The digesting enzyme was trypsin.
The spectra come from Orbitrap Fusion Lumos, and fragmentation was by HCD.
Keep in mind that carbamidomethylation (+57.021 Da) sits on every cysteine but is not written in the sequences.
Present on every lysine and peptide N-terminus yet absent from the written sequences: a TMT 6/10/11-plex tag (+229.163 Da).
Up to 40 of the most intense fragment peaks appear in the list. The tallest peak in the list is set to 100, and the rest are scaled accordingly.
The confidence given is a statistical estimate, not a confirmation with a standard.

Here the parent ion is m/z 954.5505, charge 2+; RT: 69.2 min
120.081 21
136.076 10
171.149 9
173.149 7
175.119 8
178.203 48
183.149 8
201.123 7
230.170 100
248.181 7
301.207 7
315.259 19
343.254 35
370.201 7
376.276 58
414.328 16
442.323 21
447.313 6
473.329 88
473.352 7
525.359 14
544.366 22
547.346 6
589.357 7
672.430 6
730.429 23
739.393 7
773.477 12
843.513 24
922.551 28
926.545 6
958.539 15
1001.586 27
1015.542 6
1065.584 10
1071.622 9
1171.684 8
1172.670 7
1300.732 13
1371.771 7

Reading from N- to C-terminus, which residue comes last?
Lysine, symbol K.

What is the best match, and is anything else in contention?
{"IVM(+15.99)FTIDIGEAPK": 0.99}

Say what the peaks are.
F immonium	120.081
whole tag	230.170
a1	315.259
b1	343.254
y1	376.276
a2	414.328
b2	442.323
y2	473.329
b3-CH4SO	525.359
y3	544.366
b3	589.357
b4-CH4SO	672.430
y5	730.429
b5-CH4SO	773.477
y6	843.513
prec-CH4SO(2+)	922.551
y7	958.539
b7-CH4SO	1001.586
b7	1065.584
y8	1071.622
b9-CH4SO	1171.684
y9	1172.670
b10-CH4SO	1300.732
b11-CH4SO	1371.771

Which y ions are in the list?
y1, y2, y3, y5, y6, y7, y8 and y9.

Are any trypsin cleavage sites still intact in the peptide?
Zero missed sites.